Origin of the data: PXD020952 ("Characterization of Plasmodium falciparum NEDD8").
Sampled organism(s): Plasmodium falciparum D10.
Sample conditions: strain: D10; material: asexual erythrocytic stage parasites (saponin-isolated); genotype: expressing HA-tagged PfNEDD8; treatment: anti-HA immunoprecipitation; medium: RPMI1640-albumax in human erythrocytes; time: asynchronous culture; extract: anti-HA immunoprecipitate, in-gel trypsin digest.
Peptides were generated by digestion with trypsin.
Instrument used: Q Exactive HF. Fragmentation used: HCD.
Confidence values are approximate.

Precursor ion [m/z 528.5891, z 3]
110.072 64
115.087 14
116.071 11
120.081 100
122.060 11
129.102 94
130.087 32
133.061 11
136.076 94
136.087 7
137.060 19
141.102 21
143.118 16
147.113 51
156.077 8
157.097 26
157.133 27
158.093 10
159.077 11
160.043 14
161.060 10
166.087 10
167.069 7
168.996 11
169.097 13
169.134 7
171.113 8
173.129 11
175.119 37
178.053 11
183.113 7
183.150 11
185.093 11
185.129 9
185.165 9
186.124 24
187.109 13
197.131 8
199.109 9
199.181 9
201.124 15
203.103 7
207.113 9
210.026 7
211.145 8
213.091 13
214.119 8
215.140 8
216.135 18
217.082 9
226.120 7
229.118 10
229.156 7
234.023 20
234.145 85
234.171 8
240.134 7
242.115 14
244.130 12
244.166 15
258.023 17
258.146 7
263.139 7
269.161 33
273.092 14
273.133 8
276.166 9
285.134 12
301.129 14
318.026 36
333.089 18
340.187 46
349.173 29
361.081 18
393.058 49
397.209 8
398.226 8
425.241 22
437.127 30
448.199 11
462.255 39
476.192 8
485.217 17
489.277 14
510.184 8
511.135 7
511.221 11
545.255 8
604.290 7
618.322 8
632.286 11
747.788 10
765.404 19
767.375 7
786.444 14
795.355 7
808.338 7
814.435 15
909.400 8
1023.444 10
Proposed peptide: SPYHFYNNVIDSK (0.99)
Modifications: none
Chemical formula: C73H102N18O22
Calculated monoisotopic mass: 1582.7416 Da
Mass error: +2.4 ppm
Backbone bonds with an ion: 10 of 12
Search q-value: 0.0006
Organism: Plasmodium falciparum
Residues whose order the peaks leave open: S1-P2, Y3-H4
Peak assignments: 147.113 y1; 234.145 y2; 349.173 y3; 462.255 y4; 185.093 b2; 485.217 b4; 632.286 b5; 795.355 b6; 909.400 b7; 1023.444 b8; 129.102 y1-H2O; 130.087 y1-NH3; 216.135 y2-H2O; 166.087 y3-H2O++; 157.097 a2; 604.290 a5; 448.199 internal YHF; 545.255 internal PYHF; 110.072 imm(H); 120.081 imm(F); 136.076 imm(Y)